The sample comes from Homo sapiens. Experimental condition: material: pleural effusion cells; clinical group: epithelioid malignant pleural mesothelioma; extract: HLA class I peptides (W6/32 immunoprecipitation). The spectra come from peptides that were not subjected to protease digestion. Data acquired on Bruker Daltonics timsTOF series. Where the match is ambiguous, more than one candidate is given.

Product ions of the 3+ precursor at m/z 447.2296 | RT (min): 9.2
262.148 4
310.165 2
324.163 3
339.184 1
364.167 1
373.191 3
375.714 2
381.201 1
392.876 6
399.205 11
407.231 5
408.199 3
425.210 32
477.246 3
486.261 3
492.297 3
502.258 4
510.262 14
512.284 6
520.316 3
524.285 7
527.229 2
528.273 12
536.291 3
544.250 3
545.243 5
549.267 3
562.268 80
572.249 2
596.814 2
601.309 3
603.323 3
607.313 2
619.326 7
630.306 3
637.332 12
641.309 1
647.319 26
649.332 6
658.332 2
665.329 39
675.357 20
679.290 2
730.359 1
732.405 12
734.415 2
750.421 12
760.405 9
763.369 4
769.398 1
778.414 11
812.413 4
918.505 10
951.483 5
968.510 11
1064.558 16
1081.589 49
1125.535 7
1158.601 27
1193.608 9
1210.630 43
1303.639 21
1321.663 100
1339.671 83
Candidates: {"EELRHIHSRY": "99%"}
Elemental formula: C58H90N20O17
Calculated monoisotopic mass: 1338.6793 Da
Explained intensity: 68%
Residues the ladder does not order: S8-R9
What each peak is: b5-H2O++ at 324.16 | b6-NH3++ at 381.20 | y3 at 425.21 | b4-H2O at 510.26 | b4 at 528.27 | internal-ELRH at 536.29 | y4-H2O at 544.25 | y4-NH3 at 545.24 | y4 at 562.27 | y9-H2O++ at 596.81 | a5 at 637.33 | b5-H2O at 647.32 | y5-NH3 at 658.33 | b5 at 665.33 | y5 at 675.36 | a6 at 750.42 | b6-H2O at 760.41 | b6 at 778.41 | y6 at 812.41 | y7-NH3 at 951.48 | y7 at 968.51 | y8-NH3 at 1064.56 | y8 at 1081.59 | b9 at 1158.60 | y9-NH3 at 1193.61 | y9 at 1210.63 | p at 1339.67